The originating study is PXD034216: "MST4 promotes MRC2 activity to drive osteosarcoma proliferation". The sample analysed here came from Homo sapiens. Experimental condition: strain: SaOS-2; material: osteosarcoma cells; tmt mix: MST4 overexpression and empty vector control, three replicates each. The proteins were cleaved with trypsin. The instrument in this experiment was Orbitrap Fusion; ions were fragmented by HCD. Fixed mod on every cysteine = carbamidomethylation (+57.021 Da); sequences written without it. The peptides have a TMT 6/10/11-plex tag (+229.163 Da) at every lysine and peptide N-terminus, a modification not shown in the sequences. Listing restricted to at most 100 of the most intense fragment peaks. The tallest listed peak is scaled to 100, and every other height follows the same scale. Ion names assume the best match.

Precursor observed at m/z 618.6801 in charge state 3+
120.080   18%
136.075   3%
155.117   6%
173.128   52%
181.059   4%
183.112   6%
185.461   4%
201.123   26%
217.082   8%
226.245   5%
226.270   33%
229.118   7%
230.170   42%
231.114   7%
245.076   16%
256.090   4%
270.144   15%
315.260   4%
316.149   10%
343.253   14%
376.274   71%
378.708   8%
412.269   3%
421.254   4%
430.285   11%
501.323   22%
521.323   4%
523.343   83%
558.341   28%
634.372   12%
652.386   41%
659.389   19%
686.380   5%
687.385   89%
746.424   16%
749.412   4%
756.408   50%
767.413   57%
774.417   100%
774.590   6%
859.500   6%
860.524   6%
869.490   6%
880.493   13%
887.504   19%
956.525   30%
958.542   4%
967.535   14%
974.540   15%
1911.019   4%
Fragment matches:
376.274 → y1 +K
523.343 → y2 +F
652.386 → y3 +E
767.413 → y4 +D
880.493 → y5 +L
967.535 → y6 +S
343.253 → b1 +L
430.285 → b2 +S
501.323 → b3 +A
558.341 → b4 +G
687.385 → b5 +E
774.417 → b6 +S
887.504 → b7 +I
974.540 → b8 +S
634.372 → y3-H2O
756.408 → b6-H2O
869.490 → b7-H2O
956.525 → b8-H2O
315.260 → a1
659.389 → a5
746.424 → a6
173.128 → int SI-CO
183.112 → int SI-H2O
201.123 → int SI
217.082 → int ES
229.118 → int LD
245.076 → int DE
316.149 → int SLD
120.080 → imm F
230.170 → cleaved tag
Sequences that fit:
* LSAGESISLDEFK (near certain, 99%)
Modified residues: only the fixed ones
Formula: C77[13C]8H138N16[15N]2O27
Theoretical neutral mass: 1853.0188 Da
Error: -0.2 ppm
Bond coverage: 12 of 12
Protein: Calcium uptake protein 2, mitochondrial (MICU2, Q8IYU8)
Organism: Homo sapiens
Order not shown by the fragments: none